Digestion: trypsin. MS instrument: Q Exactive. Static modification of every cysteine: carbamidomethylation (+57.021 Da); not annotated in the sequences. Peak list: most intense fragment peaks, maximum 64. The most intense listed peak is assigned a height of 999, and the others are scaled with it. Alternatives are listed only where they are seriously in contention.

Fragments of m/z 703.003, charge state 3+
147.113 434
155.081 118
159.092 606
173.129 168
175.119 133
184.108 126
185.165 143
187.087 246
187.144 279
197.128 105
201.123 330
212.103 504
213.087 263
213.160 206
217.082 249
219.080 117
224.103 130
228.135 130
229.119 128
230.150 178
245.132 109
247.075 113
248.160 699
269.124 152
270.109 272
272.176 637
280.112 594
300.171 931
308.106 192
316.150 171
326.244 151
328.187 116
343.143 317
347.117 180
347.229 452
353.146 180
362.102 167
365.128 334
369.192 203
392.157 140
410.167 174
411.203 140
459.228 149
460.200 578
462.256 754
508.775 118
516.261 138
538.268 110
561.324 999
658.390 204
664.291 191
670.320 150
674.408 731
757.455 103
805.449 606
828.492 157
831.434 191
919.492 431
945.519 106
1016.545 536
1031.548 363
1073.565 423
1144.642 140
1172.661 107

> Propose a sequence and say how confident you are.
#1 IWCFGPDGTGPNMLVDVTK | 0.99

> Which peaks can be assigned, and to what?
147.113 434 y1
155.081 118 GP internal
159.092 606 imm W
173.129 168 VT-CO internal
175.119 133 ?
184.108 126 PN-CO internal
185.165 143 LV-CO internal
187.087 246 ?
187.144 279 ?
197.128 105 ?
201.123 330 VT internal
212.103 504 PN internal
213.087 263 PD internal
213.160 206 LV internal
217.082 249 ?
219.080 117 ?
224.103 130 ?
228.135 130 ?
229.119 128 ?
230.150 178 y2-H2O
245.132 109 ML internal
247.075 113 ?
248.160 699 y2
269.124 152 GPN internal
270.109 272 GPD internal
272.176 637 a2
280.112 594 CF-CO internal
300.171 931 b2
308.106 192 CF internal
316.150 171 DVT internal
326.244 151 ?
328.187 116 LVD internal
343.143 317 PNM internal
347.117 180 WC internal
347.229 452 y3
353.146 180 ?
362.102 167 ?
365.128 334 CFG internal
369.192 203 ?
392.157 140 ?
410.167 174 ?
411.203 140 ?
459.228 149 MLVD internal
460.200 578 b3
462.256 754 y4
508.775 118 y9++
516.261 138 ?
538.268 110 ?
561.324 999 y5
658.390 204 ?
664.291 191 b5
670.320 150 PNMLVD internal
674.408 731 y6
757.455 103 ?
805.449 606 y7
828.492 157 ?
831.434 191 ?
919.492 431 y8
945.519 106 ?
1016.545 536 y9
1031.548 363 ?
1073.565 423 y10
1144.642 140 ?
1172.661 107 ?

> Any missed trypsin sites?
Missed cleavages: none.